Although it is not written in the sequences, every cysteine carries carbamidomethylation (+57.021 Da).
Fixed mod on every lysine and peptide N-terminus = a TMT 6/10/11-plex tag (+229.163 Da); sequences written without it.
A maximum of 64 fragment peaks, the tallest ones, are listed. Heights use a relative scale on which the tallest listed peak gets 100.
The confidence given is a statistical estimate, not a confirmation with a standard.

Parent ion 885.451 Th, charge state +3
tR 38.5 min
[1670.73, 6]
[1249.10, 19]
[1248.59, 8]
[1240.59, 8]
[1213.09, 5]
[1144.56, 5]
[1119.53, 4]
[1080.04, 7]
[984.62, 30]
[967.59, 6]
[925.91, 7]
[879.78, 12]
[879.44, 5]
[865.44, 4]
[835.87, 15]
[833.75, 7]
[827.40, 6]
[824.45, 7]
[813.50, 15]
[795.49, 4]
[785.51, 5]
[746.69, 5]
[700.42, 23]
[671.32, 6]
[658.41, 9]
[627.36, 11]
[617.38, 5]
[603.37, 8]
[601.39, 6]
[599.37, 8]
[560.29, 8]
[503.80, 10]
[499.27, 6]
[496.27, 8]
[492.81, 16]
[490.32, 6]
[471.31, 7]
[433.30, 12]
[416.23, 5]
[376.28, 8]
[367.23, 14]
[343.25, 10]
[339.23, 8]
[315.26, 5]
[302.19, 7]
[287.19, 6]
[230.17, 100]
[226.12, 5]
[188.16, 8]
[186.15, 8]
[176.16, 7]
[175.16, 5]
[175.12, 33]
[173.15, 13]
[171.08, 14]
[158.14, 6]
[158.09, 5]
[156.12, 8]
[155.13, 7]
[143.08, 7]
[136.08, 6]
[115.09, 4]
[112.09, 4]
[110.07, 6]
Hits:
#1 HESENLYSIACDKPQQVR plus a sodium ion in place of a proton (+21.982 Da), site not determined [40%]
Observed mass: 2653.331 Da
Fragment matches: 175.12 y1 | 627.36 y5 | 984.62 y6 | 492.81 y6++ | 1080.04 y16++ | 1144.56 y17++ | 367.23 b1 | 496.27 b2 | 1670.73 b12 | 835.87 b12++ | 158.09 y1-NH3 | 967.59 y6-NH3 | 339.23 a1 | 879.44 precursor-H2O+++ | 879.78 precursor-NH3+++ | 110.07 H immonium | 112.09 R-NH3 immonium | 136.08 Y immonium | 230.17 tag ion

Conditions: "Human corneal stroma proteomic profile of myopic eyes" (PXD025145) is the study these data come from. Sampled organism(s): Homo sapiens. The sample: run type: fraction series; material: corneal stroma tissue (surgical lenticule); clinical group: myopia; tmt channels: low myopia (3 pools) and high myopia (3 pools); fraction: fraction 5. The proteins were cleaved with trypsin. Peptides were fragmented with HCD and the spectra were recorded on Q Exactive.